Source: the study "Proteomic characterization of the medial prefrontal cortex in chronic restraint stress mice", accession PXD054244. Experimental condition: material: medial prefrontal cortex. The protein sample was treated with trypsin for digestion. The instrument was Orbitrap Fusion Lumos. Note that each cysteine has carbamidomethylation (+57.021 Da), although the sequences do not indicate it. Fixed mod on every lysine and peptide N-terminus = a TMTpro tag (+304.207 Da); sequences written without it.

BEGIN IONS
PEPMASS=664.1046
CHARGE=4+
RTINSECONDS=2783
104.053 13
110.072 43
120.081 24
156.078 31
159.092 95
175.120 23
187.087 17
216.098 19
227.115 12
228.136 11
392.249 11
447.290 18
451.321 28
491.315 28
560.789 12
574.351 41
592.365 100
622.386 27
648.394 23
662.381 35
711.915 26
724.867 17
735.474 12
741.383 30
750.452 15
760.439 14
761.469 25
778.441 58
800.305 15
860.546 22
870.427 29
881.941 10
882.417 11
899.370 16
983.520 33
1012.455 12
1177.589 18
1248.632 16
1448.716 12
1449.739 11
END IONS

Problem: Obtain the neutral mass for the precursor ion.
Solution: Using (m/z − 1.00728) × 4, the mass is 2652.389 Da.

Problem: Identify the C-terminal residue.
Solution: Arginine [R].

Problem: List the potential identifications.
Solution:
  SVTWISAGVAEAGHLEGHCLVR - 99%

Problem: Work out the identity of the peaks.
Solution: 175.120 is y1, 741.383 is y6, 870.427 is y7, 983.520 is y8, 560.789 is y9++, 1177.589 is y10, 1248.632 is y11, 1448.716 is y13, 724.867 is y13++, 881.941 is y17++, 392.249 is b1, 491.315 is b2, 592.365 is b3, 778.441 is b4, 574.351 is b3-H2O, 760.439 is b4-H2O, 750.452 is a4, 216.098 is internal SAG, 228.136 is internal AGV, 110.072 is Imm-H, 159.092 is Imm-W

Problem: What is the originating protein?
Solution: F-box only protein 22 (Fbxo22, Q78JE5), residues 64 to 85.

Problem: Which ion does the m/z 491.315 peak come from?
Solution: You are looking at b2 at m/z 491.315, which corresponds to the first 2 residues (SV), charge 1+.

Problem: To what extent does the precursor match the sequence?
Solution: +4.7 ppm, based on a calculated m/z of 664.1015.

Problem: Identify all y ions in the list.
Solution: y1, y6, y7, y8, y9, y10, y11, y13 and y17.